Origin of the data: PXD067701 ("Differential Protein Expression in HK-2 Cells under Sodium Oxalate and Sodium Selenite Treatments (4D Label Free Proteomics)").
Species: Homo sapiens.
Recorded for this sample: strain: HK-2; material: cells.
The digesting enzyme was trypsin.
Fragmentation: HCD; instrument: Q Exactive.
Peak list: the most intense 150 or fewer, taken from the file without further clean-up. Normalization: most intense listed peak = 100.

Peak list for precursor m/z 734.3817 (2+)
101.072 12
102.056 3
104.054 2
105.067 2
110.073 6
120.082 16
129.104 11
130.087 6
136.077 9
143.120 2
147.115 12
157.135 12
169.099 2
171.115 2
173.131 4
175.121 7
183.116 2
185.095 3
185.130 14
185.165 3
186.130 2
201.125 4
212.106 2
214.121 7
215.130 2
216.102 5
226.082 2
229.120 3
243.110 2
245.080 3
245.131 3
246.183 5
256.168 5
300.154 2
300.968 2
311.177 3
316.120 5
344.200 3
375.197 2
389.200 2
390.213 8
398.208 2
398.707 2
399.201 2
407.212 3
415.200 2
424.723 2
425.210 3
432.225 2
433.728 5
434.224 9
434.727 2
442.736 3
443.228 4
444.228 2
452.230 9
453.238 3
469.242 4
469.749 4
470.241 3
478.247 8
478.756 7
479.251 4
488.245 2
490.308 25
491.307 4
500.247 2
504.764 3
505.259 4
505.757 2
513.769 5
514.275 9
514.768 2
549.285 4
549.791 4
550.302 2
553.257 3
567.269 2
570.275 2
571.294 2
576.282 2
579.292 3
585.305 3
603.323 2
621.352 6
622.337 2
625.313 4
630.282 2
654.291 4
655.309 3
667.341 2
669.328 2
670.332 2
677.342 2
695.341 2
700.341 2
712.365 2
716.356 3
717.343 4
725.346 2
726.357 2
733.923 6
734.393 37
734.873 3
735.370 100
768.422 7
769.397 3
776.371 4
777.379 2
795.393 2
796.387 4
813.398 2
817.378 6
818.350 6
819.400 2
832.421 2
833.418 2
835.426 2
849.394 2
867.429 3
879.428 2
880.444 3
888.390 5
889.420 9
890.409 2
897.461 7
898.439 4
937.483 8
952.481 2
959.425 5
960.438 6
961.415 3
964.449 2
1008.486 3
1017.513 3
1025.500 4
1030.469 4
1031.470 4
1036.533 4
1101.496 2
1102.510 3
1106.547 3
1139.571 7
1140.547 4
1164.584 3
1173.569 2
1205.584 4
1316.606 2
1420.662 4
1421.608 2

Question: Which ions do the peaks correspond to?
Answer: [(147.115, "y1 +K"), (246.183, "y2 +V"), (490.308, "y4 +PF"), (621.352, "y5 +M"), (768.422, "y6 +F"), (897.461, "y7 +E"), (1139.571, "y9 +NQ"), (201.125, "b2 +LS"), (443.228, "b4 +QN"), (571.294, "b5 +Q"), (700.341, "b6 +E"), (129.104, "y1-H2O"), (130.087, "y1-NH3"), (880.444, "y7-NH3"), (1008.486, "y8-NH3"), (625.313, "y10-H2O++"), (669.328, "y11-NH3++"), (183.116, "b2-H2O"), (311.177, "b3-H2O"), (960.438, "b8-H2O"), (961.415, "b8-NH3"), (173.131, "a2"), (344.200, "PFV internal"), (101.072, "imm(Q)"), (102.056, "imm(E)"), (104.054, "imm(M)"), (120.082, "imm(F)"), (444.228, "b4 isotope")]

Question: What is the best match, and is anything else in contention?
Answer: LSQNQEFMPFVK
Match confidence: 0.99